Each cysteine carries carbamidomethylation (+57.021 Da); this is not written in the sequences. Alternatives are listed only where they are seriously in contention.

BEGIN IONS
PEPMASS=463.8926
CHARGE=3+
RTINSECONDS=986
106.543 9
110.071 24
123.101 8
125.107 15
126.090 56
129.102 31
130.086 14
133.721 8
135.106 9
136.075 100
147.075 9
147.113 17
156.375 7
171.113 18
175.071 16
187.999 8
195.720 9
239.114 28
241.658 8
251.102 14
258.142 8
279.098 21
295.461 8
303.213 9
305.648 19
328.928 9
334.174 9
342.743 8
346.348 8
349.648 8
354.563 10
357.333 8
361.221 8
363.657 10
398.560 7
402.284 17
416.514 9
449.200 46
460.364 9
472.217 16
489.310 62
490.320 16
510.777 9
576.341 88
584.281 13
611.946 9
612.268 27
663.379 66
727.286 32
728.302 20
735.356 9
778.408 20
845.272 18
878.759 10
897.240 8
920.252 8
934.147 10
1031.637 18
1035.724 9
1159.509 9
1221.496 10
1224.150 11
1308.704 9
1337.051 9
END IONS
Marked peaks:
147.113 y1 +K
303.213 y2 +R
402.284 y3 +V
489.310 y4 +S
576.341 y5 +S
663.379 y6 +S
778.408 y7 +D
171.113 b1 +[Acetyl]-K
334.174 b2 +Y
449.200 b3 +D
612.268 b4 +Y
727.286 b5 +D
129.102 y1-H2O
130.086 y1-NH3
147.075 int(SS-CO)
175.071 int(SS)
251.102 int(YD-CO)
279.098 int(YD)
136.075 Y immonium
ID: [Acetyl]-KYDYDSSSVRK (confident, 99%)
PTMs: acetylation on the N-terminus | Theoretical neutral mass: 1388.6572 Da | Mass error: -0.9 ppm | Protein's organism: Homo sapiens | Precursor neutral mass: 1388.656 Da

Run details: Taxon: Homo sapiens. Protease for the digest: trypsin. Fragment ions were generated by HCD.